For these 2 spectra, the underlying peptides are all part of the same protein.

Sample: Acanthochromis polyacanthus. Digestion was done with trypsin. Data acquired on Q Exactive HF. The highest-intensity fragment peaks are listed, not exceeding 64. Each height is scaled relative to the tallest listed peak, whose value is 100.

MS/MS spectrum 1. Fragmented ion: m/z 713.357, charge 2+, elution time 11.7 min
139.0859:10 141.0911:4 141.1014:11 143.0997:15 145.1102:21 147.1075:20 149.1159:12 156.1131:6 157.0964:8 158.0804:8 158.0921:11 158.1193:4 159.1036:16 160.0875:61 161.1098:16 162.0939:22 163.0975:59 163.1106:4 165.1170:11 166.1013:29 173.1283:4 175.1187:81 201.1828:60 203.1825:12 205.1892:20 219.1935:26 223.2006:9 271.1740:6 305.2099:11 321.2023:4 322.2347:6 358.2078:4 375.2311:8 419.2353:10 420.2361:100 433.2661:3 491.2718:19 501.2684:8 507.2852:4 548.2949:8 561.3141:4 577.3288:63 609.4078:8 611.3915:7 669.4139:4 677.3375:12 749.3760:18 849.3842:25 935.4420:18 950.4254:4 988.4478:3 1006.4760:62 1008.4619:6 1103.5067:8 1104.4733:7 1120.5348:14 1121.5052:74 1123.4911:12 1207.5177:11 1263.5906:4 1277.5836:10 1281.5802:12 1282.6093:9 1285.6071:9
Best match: [+304.2054]-DAGEGDTTSLR
Certainty: firm, 99%
Matched peaks: 158.0921 = y1-17, 175.1187 = y1, 271.1740 = y2-17, 305.2099 = tag ion, 358.2078 = y3-17, 375.2311 = y3, 420.2361 = b1, 491.2718 = b2, 548.2949 = b3, 577.3288 = y5, 677.3375 = b4, 749.3760 = y7, 849.3842 = b6, 935.4420 = y9, 950.4254 = b7, 988.4478 = y10-18, 1006.4760 = y10

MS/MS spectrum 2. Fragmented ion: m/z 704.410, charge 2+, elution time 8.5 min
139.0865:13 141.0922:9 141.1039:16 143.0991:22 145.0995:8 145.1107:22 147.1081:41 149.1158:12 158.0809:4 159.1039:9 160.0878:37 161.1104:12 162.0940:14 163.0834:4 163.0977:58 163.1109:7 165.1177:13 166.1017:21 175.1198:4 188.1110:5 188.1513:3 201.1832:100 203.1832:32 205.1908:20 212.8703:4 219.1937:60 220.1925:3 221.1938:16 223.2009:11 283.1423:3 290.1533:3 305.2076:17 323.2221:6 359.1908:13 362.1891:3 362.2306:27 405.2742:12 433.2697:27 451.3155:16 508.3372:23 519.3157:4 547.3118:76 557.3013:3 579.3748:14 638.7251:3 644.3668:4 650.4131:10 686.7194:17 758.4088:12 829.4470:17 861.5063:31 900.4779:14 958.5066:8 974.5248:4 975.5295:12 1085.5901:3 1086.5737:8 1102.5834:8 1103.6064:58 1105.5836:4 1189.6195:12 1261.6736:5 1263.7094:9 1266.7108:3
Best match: [+304.2054]-GANPNAAGK[+304.2054]
Certainty: firm, 99%
Matched peaks: 362.2306 = b1, 405.2742 = a2, 433.2697 = b2, 451.3155 = y1, 508.3372 = y2, 519.3157 = a3, 547.3118 = b3, 579.3748 = y3, 644.3668 = b4, 650.4131 = y4, 758.4088 = b5, 829.4470 = b6, 861.5063 = y6, 900.4779 = b7

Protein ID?
Ankyrin 1, erythrocytic b (ANK1, A0A3Q1FFC6).